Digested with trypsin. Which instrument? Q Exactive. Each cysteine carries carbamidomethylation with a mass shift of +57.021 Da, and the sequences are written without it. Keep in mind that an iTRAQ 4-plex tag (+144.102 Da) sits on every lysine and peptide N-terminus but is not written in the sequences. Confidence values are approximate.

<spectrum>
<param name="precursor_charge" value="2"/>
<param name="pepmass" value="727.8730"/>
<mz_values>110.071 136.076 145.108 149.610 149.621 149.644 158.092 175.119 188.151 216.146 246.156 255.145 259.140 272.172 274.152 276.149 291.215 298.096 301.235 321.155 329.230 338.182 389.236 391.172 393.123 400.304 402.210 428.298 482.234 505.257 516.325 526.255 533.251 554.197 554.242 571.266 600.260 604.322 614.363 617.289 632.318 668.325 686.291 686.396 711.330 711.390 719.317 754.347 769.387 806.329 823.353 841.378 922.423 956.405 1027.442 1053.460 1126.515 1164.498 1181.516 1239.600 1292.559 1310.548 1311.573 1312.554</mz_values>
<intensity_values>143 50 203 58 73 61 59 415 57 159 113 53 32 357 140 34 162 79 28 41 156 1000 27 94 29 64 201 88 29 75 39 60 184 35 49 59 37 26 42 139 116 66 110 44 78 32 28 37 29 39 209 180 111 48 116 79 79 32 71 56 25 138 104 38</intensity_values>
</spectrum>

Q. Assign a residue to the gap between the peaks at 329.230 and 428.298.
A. gap=99.068; residue=valine (V); residue mass=99.068

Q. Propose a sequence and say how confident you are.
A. ALVADSHPESER
Confidence: near certain

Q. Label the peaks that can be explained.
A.
175.119,y(1)
617.289,y(5)
754.347,y(6)
841.378,y(7)
956.405,y(8)
1027.442,y(9)
1126.515,y(10)
1239.600,y(11)
216.146,b(1)
329.230,b(2)
428.298,b(3)
614.363,b(5)
158.092,y(1)-NH3
600.260,y(5)-NH3
188.151,a(1)
301.235,a(2)
400.304,a(3)
110.071,immonium H
145.108,cleaved tag

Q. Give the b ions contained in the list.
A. b1, b2, b3 and b5.

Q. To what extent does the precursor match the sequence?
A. The deviation from the calculated m/z of 727.8714 is +2.2 ppm.

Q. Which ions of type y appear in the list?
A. y1, y5, y6, y7, y8, y9, y10 and y11.

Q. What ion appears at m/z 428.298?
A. The annotation at m/z 428.298 is b(3), which stands for the first 3 residues (ALV), charge 1+.